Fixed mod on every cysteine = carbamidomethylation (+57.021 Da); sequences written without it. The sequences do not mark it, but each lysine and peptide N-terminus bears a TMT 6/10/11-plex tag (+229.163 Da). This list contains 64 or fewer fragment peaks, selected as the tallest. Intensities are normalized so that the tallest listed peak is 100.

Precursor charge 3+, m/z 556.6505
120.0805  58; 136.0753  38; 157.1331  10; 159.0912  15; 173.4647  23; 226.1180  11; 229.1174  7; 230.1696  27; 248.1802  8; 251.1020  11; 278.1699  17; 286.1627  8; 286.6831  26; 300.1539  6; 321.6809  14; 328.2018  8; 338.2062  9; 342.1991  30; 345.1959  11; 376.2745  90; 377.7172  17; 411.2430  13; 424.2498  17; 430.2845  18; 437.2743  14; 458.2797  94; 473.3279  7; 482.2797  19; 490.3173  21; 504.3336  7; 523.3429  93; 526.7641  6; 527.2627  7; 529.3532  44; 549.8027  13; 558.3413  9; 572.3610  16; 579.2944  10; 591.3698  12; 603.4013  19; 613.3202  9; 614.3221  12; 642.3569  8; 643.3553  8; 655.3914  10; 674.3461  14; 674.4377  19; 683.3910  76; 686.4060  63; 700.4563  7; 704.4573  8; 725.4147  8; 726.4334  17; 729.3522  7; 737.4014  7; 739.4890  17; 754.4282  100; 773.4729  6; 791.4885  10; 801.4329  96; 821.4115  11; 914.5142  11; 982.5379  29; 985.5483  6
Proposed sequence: DLPQAIDYFK
Reliability: confident
Modifications: only the fixed ones
Molecular formula: C73[13C]8H124N14[15N]2O21
Theoretical neutral mass: 1666.9336 Da
Precursor mass error: -2.4 ppm
Matched intensity: 60%
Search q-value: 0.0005
Protein match: Ubiquitin-protein ligase-like protein (CTHT_0054870, G0SBU9)
Position in protein: 426-435
Species: Chaetomium thermophilum
Neutral mass: 1666.930 Da
Residues whose order the peaks leave open: P3-Q4
Peak annotations: 754.4282 [b5], 801.4329 [y4], 458.2797 [b2], 523.3429 [y2], 376.2745 [y1], 683.3910 [b4], 686.4060 [y3], 120.0805 [imm. F], 136.0753 [imm. Y], 982.5379 [b7], 230.1696 [cleaved tag], 430.2845 [a2], 726.4334 [a5], 226.1180 [PQ internal], 345.1959 [b1], 914.5142 [y5], 655.3914 [a4], 229.1174 [ID internal], 737.4014 [b5-17], 985.5483 [y6], 300.1539 [AID internal]

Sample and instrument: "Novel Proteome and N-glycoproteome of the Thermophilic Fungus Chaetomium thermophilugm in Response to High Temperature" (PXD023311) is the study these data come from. The sample originates from Thermochaetoides thermophila. enzyme=trypsin. Spectra were recorded on Q Exactive Plus using HCD fragmentation.